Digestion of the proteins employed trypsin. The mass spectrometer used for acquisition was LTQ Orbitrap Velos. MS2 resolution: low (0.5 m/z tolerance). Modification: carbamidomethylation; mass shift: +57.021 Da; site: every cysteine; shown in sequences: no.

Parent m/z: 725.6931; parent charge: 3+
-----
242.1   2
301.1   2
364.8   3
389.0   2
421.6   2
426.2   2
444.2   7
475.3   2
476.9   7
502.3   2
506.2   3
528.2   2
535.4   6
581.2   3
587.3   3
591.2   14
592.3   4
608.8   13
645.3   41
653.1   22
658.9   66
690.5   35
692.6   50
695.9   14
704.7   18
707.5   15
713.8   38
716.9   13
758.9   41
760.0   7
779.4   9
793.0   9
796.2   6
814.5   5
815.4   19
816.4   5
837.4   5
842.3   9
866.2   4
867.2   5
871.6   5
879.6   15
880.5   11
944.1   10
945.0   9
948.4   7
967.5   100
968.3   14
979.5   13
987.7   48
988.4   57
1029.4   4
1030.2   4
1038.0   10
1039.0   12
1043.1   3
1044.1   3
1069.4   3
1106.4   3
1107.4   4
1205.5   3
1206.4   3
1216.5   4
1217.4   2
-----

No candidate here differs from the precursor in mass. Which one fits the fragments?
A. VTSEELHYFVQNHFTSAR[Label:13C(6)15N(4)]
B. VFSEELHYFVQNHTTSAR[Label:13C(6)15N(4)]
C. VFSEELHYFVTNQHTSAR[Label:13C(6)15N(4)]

Option A, VTSEELHYFVQNHFTSAR[Label:13C(6)15N(4)]. Matching b and y ions: 22 for A, 9 for B and 7 for C.

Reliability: 90%
Ion assignments: 988.4 y16^2; 692.6 y17^3; 758.9 y12^2; 690.5 y11^2; 653.1 y16-18^3; 815.4 y13^2; 591.2 y5; 608.8 y10^2; 979.5 y16-17^2 or y16-18^2; 1039.0 y17^2; 842.3 y7; 793.0 b13^2; 444.2 y4; 535.4 y9^2; 592.3 y5 13C; 1216.5 y10; 1106.4 b9; 364.8 y6^2; 1069.4 y9; 1205.5 b10; 1206.4 b10 13C; 528.2 b5-18; 1217.4 y10 13C